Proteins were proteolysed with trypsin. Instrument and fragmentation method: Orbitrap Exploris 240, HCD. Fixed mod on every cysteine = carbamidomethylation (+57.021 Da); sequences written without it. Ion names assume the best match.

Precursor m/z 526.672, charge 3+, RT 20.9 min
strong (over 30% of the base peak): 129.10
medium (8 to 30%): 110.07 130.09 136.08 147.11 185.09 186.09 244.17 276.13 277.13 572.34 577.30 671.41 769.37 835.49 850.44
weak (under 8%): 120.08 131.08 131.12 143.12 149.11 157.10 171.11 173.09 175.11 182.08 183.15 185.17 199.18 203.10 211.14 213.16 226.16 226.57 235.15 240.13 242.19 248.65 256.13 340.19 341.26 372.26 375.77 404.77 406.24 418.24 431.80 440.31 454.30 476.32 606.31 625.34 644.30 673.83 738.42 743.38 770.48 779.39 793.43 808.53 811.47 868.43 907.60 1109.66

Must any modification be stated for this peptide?
No, there is none to report.

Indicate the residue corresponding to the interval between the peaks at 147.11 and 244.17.
A gap of 97.06 fits proline (P), residue mass 97.05.

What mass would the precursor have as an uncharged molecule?
1576.994 Da, where the mass equals 3 times (m/z − 1.00728).

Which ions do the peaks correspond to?
- 147.11: y1 +K
- 244.17: y2 +P
- 372.26: y3 +K
- 572.34: y5 +AE
- 671.41: y6 +V
- 770.48: y7 +V
- 1109.66: y10 +PEL
- 341.26: b3 +KVI
- 808.53: b7
- 404.77: b7^2
- 907.60: b8 +V
- 454.30: b8^2
- 129.10: y1-H2O
- 130.09: y1-NH3
- 226.16: y2-H2O
- 211.14: b2-NH3
- 340.19: int(PEL)

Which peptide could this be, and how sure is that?
KVIKPELVVAEKPK
Match probability: 99%

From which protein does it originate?
Protein RETICULATA-RELATED 6, chloroplastic (RER6, Q8RWG3), residues 621 to 634 (not unique: other genes encoding it, 2).